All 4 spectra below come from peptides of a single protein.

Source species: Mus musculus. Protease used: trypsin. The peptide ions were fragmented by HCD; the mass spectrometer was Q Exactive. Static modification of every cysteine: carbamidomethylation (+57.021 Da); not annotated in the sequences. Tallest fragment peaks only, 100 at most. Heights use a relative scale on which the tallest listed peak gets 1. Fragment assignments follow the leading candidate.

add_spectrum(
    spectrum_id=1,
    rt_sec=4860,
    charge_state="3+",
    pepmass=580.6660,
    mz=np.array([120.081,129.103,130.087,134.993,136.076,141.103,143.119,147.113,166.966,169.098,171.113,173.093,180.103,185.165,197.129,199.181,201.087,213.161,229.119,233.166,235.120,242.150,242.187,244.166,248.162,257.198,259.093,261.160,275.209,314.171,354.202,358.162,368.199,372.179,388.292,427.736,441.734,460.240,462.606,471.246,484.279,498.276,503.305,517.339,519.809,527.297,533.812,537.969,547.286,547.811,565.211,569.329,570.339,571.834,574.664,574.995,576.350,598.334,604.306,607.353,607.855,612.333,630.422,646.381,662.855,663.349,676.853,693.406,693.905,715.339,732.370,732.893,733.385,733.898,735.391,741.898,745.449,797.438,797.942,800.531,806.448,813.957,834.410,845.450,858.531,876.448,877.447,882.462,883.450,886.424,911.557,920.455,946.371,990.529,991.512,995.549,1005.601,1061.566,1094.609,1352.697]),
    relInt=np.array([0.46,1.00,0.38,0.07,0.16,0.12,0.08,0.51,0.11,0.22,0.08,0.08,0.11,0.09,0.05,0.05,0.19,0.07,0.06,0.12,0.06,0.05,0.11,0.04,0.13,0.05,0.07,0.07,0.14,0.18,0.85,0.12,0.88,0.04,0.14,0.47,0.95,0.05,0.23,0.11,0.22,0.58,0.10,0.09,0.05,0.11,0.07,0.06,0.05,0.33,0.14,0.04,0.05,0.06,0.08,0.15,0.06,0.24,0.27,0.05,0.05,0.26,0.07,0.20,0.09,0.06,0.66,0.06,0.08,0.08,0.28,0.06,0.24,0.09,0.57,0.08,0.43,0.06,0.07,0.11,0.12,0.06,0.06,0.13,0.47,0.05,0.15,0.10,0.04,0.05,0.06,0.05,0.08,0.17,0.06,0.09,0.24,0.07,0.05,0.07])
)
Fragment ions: [(147.113, "y1 +K"), (275.209, "y2 +K"), (388.292, "y3 +L"), (517.339, "y4 +E"), (646.381, "y5 +E"), (745.449, "y6 +V"), (858.531, "y7 +L"), (1005.601, "y8 +F"), (503.305, "y8(2+)"), (571.834, "y9(2+) +H"), (607.353, "y10(2+) +A"), (813.957, "y13(2+) +QRE"), (242.150, "b2 +IQ"), (527.297, "b4 +RE"), (598.334, "b5 +A"), (735.391, "b6 +H"), (368.199, "b6(2+)"), (882.462, "b7 +F"), (441.734, "b7(2+)"), (995.549, "b8 +L"), (498.276, "b8(2+)"), (1094.609, "b9 +V"), (547.811, "b9(2+)"), (612.333, "b10(2+) +E"), (1352.697, "b11 +E"), (676.853, "b11(2+)"), (797.438, "b13(2+) +LK"), (129.103, "y1-H2O"), (130.087, "y1-NH3"), (257.198, "y2-H2O"), (570.339, "a5"), (574.664, "prec-H2O(3+)"), (574.995, "prec-NH3(3+)"), (173.093, "int(EA-CO)"), (185.165, "int(LV-CO)"), (201.087, "int(EA)"), (213.161, "int(LV)"), (229.119, "int(VE)"), (233.166, "int(FL-CO)"), (242.187, "int(LK)"), (259.093, "int(EE)"), (261.160, "int(FL)"), (358.162, "int(VEE)"), (372.179, "int(EEL)"), (471.246, "int(LVEE)"), (120.081, "imm(F)"), (607.855, "y10(2+) M+1"), (797.942, "b13(2+) M+1")]
Top candidate: IQREAHFLVEELKK
ID confidence: 99%

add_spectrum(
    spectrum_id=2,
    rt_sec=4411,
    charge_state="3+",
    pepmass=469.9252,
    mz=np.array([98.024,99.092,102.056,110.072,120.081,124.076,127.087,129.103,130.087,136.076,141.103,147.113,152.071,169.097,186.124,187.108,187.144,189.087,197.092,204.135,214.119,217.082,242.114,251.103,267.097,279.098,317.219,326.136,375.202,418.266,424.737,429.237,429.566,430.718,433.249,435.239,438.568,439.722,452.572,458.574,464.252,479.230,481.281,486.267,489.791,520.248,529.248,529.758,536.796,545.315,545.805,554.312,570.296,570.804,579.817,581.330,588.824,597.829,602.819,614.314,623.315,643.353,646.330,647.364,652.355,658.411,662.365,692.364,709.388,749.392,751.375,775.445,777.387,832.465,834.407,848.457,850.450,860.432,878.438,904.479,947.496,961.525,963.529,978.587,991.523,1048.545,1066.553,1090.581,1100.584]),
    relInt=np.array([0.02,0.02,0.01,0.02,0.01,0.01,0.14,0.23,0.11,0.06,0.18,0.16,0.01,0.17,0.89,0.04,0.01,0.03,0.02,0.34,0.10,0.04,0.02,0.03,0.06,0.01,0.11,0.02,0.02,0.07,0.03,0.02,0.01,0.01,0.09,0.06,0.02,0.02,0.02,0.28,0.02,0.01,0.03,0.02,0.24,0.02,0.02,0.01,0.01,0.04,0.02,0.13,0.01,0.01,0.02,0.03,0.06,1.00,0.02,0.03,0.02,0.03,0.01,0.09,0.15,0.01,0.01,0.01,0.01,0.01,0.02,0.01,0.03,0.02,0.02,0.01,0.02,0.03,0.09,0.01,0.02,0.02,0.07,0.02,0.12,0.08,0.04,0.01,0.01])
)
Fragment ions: [(147.113, "y1 +K"), (204.135, "y2 +G"), (317.219, "y3 +L"), (418.266, "y4 +T"), (581.330, "y5 +Y"), (709.388, "y6 +Q"), (433.249, "y7(2+) +R"), (489.791, "y8(2+) +I"), (554.312, "y9(2+) +E"), (597.829, "y10(2+) +S"), (647.364, "y11(2+) +V"), (214.119, "b2 +NV"), (602.819, "b10(2+)"), (129.103, "y1-H2O"), (130.087, "y1-NH3"), (187.108, "y2-NH3"), (692.364, "y6-NH3"), (848.457, "y7-NH3"), (424.737, "y7-NH3(2+)"), (481.281, "y8-NH3(2+)"), (1090.581, "y9-NH3"), (588.824, "y10-H2O(2+)"), (197.092, "b2-NH3"), (186.124, "a2"), (464.252, "prec-NH3(3+)"), (189.087, "int(SE-CO)"), (217.082, "int(SE)"), (429.237, "int(VSEI)"), (486.267, "int(SEIR)"), (102.056, "imm(E)"), (136.076, "imm(Y)")]
Top candidate: NVSEIRQYTLGK
ID confidence: 99%

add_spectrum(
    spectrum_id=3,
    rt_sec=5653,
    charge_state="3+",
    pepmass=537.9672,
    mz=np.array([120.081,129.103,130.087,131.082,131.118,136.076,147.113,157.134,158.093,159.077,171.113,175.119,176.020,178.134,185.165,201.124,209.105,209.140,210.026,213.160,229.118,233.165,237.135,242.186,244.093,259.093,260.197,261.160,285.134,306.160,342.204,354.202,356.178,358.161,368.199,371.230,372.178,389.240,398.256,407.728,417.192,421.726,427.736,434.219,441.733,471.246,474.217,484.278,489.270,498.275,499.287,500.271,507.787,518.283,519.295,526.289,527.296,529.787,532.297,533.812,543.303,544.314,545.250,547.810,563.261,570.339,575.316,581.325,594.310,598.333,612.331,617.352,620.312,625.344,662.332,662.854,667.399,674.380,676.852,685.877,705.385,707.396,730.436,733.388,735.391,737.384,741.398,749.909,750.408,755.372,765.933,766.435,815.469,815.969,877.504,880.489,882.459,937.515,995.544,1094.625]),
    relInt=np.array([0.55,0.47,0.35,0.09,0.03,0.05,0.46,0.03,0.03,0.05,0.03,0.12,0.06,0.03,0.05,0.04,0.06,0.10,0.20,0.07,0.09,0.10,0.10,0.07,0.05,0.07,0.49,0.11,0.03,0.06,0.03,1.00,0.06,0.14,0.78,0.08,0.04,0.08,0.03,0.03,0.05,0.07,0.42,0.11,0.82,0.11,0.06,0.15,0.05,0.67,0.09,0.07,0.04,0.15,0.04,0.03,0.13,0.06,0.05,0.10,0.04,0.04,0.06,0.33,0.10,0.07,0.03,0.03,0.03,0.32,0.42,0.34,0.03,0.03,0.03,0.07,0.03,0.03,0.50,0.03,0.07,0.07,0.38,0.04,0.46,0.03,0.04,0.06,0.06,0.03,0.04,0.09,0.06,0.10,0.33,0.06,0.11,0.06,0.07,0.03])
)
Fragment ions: [(147.113, "y1 +K"), (260.197, "y2 +L"), (389.240, "y3 +E"), (518.283, "y4 +E"), (617.352, "y5 +V"), (730.436, "y6 +L"), (877.504, "y7 +F"), (507.787, "y8(2+) +H"), (543.303, "y9(2+) +A"), (685.877, "y11(2+) +RE"), (749.909, "y12(2+) +Q"), (398.256, "b3 +IQR"), (527.296, "b4 +E"), (598.333, "b5 +A"), (735.391, "b6 +H"), (368.199, "b6(2+)"), (882.459, "b7 +F"), (441.733, "b7(2+)"), (995.544, "b8 +L"), (498.275, "b8(2+)"), (547.810, "b9(2+) +V"), (612.331, "b10(2+) +E"), (676.852, "b11(2+) +E"), (733.388, "b12(2+) +L"), (129.103, "y1-H2O"), (130.087, "y1-NH3"), (242.186, "y2-H2O"), (371.230, "y3-H2O"), (500.271, "y4-H2O"), (741.398, "y12-NH3(2+)"), (489.270, "b8-H2O(2+)"), (570.339, "a5"), (707.396, "a6"), (532.297, "prec-NH3(3+)"), (185.165, "int(LV-CO)"), (201.124, "int(VE-CO)"), (209.105, "int(AH)"), (213.160, "int(LV)"), (229.118, "int(VE)"), (233.165, "int(FL-CO)"), (259.093, "int(EE)"), (261.160, "int(FL)"), (285.134, "int(HF)"), (342.204, "int(LVE)"), (358.161, "int(VEE)"), (372.178, "int(EEL)"), (471.246, "int(LVEE)"), (120.081, "imm(F)"), (750.408, "y12(2+) M+1")]
Top candidate: IQREAHFLVEELK
ID confidence: 99%

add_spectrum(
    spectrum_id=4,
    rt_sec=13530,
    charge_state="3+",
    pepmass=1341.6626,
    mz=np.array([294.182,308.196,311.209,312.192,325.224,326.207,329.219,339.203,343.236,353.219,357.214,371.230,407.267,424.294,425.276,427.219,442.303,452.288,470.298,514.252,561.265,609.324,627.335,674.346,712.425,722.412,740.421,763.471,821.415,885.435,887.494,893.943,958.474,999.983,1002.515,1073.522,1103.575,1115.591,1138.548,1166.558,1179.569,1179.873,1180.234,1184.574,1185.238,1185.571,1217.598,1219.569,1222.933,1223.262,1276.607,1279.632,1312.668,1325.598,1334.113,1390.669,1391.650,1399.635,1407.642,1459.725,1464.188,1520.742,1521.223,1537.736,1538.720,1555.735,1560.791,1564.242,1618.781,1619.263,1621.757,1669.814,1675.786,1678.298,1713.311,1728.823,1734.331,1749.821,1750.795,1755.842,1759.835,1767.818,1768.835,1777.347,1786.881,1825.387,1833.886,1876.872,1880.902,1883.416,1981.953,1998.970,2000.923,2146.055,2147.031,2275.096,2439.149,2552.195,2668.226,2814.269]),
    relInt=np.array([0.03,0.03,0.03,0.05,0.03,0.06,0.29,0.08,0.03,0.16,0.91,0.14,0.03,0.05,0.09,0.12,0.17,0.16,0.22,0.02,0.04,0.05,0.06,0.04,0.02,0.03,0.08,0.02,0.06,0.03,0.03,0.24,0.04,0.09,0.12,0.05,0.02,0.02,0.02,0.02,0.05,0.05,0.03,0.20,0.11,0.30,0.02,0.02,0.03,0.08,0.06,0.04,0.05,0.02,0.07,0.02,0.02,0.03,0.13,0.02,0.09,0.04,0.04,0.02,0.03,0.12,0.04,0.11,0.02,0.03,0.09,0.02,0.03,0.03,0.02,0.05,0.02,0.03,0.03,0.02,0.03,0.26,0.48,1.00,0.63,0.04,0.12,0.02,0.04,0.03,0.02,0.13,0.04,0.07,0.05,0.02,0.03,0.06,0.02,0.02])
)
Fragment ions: [(561.265, "y5"), (674.346, "y6 +L"), (821.415, "y7 +F"), (958.474, "y8 +H"), (1184.574, "y10 +PE"), (1312.668, "y11 +K"), (1459.725, "y12 +F"), (1560.791, "y13 +T"), (1786.881, "y15 +PE"), (893.943, "y15(2+)"), (1998.970, "y17 +PD"), (999.983, "y17(2+)"), (2146.055, "y18 +F"), (1073.522, "y18(2+)"), (2275.096, "y19 +E"), (1219.569, "y20(2+) +Y"), (2552.195, "y21 +N"), (1276.607, "y21(2+)"), (1334.113, "y22(2+) +D"), (2814.269, "y23 +F"), (1407.642, "y23(2+)"), (1464.188, "y24(2+) +L"), (1520.742, "y25(2+) +L"), (1564.242, "y26(2+) +S"), (1621.757, "y27(2+) +D"), (1678.298, "y28(2+) +L"), (1728.823, "y29(2+) +T"), (1777.347, "y30(2+) +P"), (1833.886, "y31(2+) +I"), (1883.416, "y32(2+) +V"), (357.214, "b4"), (470.298, "b5 +I"), (1166.558, "y10-H2O"), (885.435, "y15-NH3(2+)"), (1981.953, "y17-NH3"), (1325.598, "y22-NH3(2+)"), (1555.735, "y26-NH3(2+)"), (1825.387, "y31-NH3(2+)"), (339.203, "b4-H2O"), (452.288, "b5-H2O"), (763.471, "b8-H2O"), (329.219, "a4"), (442.303, "a5"), (294.182, "int(IPT-H2O)"), (312.192, "int(IPT)"), (425.276, "int(IPTL)"), (427.219, "int(PTLD)"), (514.252, "int(PTLDS)"), (627.335, "int(PTLDSL)"), (1185.571, "y10 M+1")]
Top candidate: GTVVIPTLDSLLFDNYEFPDPETFKPEHFLNENGK
ID confidence: 99%

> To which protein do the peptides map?
Cytochrome P450 2E1 (Cyp2e1, Q05421).

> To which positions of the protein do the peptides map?
IQREAHFLVEELK (147-159), IQREAHFLVEELKK (147-160), NVSEIRQYTLGK (238-249), GTVVIPTLDSLLFDNYEFPDPETFKPEHFLNENGK (386-420).

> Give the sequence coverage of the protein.
Sequence coverage: 61/493 residues, 12%.